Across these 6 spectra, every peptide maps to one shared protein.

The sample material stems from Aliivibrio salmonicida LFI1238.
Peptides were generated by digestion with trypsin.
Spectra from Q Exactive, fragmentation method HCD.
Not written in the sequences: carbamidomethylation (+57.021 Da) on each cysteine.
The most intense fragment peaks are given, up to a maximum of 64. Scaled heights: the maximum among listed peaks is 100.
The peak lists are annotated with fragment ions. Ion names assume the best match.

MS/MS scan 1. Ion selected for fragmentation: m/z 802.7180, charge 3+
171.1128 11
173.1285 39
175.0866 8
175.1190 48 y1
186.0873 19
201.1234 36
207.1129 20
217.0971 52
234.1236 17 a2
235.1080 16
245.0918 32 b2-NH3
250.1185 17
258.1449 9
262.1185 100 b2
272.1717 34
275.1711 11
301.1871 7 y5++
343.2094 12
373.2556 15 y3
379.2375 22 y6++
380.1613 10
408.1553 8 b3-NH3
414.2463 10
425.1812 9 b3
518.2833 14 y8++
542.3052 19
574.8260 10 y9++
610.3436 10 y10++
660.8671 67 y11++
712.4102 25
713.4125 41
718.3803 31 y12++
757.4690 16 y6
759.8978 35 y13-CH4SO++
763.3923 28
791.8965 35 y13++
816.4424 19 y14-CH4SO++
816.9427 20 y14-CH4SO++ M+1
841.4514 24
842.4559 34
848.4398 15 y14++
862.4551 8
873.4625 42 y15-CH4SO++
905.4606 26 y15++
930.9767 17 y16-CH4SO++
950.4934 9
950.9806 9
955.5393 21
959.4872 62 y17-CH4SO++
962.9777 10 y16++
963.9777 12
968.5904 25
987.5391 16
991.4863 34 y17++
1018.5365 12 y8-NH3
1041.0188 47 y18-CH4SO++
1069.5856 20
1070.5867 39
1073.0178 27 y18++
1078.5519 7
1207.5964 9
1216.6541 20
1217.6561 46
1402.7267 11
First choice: FNYGDNLM(+15.99)DTAIYDRVEVVR 99%

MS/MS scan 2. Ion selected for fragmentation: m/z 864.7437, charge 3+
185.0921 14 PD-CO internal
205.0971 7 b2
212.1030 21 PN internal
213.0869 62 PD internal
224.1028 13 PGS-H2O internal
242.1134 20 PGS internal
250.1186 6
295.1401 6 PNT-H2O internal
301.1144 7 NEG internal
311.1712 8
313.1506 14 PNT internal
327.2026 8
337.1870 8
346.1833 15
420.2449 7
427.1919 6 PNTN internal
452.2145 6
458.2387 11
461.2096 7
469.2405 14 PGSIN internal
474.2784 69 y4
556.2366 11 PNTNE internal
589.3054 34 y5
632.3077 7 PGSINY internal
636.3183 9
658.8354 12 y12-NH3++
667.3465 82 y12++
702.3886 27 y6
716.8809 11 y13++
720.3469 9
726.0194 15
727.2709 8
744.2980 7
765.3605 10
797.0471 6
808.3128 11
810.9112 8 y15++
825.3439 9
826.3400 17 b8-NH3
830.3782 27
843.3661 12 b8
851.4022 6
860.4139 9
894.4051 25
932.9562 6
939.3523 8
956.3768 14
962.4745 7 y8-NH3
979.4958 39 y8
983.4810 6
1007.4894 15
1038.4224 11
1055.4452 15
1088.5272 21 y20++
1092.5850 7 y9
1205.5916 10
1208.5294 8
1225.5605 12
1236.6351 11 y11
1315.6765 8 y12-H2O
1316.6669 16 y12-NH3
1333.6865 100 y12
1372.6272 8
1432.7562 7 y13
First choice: GFPDPNTNEGMVPGSINYIDGNRK 99%

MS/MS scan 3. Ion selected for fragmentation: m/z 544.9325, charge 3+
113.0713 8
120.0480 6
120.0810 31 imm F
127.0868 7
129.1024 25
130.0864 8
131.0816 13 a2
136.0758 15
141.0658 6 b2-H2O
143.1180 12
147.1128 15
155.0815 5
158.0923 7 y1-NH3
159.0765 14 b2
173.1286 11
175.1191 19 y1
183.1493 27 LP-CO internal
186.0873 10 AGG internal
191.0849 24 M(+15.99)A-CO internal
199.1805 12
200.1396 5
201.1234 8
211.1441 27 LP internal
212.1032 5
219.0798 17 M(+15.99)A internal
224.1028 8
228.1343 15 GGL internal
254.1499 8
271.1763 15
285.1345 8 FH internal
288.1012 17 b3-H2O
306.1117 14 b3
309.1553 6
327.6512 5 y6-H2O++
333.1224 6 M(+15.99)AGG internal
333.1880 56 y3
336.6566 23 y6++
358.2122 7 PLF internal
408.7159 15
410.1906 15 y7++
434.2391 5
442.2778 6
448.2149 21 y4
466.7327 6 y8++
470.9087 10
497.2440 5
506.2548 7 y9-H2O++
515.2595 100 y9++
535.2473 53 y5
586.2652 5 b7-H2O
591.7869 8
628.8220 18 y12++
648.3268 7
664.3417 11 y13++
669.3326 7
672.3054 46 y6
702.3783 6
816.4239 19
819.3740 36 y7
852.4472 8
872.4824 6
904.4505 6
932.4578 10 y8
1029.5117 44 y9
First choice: GTM(+15.99)AGGLPLFHSDGTR 99%

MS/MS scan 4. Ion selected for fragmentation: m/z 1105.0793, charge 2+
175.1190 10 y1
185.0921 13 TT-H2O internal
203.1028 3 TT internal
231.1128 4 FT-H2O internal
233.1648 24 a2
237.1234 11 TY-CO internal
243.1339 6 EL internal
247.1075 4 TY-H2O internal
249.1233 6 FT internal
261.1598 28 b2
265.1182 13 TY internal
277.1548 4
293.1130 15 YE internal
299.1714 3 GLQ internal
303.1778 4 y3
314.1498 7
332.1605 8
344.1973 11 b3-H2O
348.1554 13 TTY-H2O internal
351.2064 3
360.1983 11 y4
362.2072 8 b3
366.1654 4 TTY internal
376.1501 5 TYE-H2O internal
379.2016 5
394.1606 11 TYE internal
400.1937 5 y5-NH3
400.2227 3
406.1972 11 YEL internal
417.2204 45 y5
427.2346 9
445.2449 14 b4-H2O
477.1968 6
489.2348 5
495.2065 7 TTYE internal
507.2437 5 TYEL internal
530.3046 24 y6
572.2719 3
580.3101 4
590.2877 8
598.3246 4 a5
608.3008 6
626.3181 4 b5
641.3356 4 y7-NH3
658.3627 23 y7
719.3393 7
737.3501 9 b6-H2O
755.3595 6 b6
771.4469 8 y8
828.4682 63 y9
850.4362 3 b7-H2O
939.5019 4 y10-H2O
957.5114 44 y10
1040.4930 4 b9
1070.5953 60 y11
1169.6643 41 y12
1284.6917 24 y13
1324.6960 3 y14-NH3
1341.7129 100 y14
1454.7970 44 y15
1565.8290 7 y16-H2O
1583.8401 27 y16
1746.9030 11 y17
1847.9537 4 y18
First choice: LFTTYELGDVLEGLQIGGGAR 99%

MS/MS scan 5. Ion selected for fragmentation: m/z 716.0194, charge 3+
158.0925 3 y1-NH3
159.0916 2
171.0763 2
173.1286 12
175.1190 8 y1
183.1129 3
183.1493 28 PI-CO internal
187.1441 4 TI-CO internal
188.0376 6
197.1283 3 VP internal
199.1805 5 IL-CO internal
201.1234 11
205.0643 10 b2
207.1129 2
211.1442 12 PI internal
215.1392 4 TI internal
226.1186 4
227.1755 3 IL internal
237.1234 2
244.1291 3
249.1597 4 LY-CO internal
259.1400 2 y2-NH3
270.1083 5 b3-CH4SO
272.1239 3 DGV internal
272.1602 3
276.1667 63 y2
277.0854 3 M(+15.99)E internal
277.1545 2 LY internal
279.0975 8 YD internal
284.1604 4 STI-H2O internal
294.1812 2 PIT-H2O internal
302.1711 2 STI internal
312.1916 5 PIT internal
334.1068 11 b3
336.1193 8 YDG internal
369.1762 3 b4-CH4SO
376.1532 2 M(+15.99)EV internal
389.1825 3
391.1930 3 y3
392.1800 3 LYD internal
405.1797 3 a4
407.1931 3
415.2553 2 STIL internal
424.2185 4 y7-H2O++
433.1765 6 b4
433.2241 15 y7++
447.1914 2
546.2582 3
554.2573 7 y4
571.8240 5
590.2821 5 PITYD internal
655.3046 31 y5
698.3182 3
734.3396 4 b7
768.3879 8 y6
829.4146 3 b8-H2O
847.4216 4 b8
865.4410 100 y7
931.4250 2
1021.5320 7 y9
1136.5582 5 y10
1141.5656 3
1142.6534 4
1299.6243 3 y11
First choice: GM(+15.99)EVSTILYDGVPITYDTR 99%

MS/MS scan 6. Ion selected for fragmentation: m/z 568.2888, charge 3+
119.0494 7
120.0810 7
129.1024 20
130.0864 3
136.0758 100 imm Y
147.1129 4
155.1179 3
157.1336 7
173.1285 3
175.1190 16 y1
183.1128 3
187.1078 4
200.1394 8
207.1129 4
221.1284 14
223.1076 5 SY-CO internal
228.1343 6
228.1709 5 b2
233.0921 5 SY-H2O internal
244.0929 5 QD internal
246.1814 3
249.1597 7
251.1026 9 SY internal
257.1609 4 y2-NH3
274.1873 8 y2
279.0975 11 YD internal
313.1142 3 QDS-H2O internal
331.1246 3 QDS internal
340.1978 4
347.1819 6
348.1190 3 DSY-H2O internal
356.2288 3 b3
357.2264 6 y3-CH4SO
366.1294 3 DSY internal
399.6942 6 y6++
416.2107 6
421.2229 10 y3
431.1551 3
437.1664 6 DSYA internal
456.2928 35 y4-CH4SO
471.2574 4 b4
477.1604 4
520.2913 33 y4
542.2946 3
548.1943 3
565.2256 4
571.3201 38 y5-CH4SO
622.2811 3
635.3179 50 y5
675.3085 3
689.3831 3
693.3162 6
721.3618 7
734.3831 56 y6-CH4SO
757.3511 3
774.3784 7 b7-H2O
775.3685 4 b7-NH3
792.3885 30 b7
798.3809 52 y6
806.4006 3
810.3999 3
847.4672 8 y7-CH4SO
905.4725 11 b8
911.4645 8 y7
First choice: VKQDSYAIYDVM(+15.99)VR 99%

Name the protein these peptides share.
TonB-dependent iron-siderophore receptor (VSAL_I0137, B6EP95).

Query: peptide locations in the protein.
GMEVSTILYDGVPITYDTR (118-136), FNYGDNLMDTAIYDRVEVVR (137-156), GTMAGGLPLFHSDGTR (265-280), GFPDPNTNEGMVPGSINYIDGNRK (337-360), LFTTYELGDVLEGLQIGGGAR (621-641), VKQDSYAIYDVMVR (661-674).

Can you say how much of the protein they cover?
Covered: 114 of 721 residues = 16%.